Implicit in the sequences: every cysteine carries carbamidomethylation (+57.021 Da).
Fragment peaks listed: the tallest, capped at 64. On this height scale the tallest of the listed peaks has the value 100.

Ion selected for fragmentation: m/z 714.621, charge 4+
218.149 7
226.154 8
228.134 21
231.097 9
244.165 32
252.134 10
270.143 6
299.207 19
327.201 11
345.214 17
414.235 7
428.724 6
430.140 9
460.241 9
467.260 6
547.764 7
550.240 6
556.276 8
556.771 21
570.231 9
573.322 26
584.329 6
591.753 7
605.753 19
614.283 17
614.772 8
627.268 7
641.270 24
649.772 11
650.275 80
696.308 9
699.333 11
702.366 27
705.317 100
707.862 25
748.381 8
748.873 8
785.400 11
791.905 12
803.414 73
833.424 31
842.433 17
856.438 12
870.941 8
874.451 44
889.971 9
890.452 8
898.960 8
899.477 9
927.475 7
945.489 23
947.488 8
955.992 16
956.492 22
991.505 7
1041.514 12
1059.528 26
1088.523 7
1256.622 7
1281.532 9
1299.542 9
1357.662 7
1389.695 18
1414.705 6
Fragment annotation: 226.154 [y(2)-H2O], 228.134 [b(3)], 231.097 [internal TE], 244.165 [y(2)], 252.134 [internal PAT-H2O], 270.143 [internal PAT], 299.207 [a(4)], 327.201 [b(4)], 345.214 [y(3)], 414.235 [b(5)], 428.724 [y(8)-H2O(2+)], 460.241 [y(4)], 467.260 [b(6)-H2O], 573.322 [y(5)], 702.366 [y(6)], 707.862 [b(14)(2+)], 785.400 [y(7)-H2O], 791.905 [b(16)(2+)], 803.414 [y(7)], 833.424 [b(17)-H2O(2+)], 842.433 [b(17)(2+)], 856.438 [y(8)-H2O], 874.451 [y(8)], 889.971 [b(18)-H2O(2+)], 890.452 [b(18)-NH3(2+)], 898.960 [b(18)(2+)], 927.475 [y(9)-H2O], 945.489 [y(9)], 947.488 [b(19)-NH3(2+)], 955.992 [b(19)(2+)], 956.492 [b(10)], 991.505 [b(20)(2+)], 1041.514 [y(10)-H2O], 1059.528 [y(10)], 1256.622 [y(12)-NH3], 1414.705 [b(14)]
Assignment: GIGVSAVKEDKESNPATINAATELDTPK - confident
PTMs: none | Elemental formula: C121H203N33O46 | Theoretical neutral mass: 2854.4560 Da | Order taken from the database: G1-G3, A6-D10, K11-N14, P15-A16, P27-K28

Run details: Species of origin: Homo sapiens. Experimental condition: material: saphenous vein tissue; clinical group: varicose vein; extract: 4 M guanidine hydrochloride extract. Note that fragmentation was by HCD.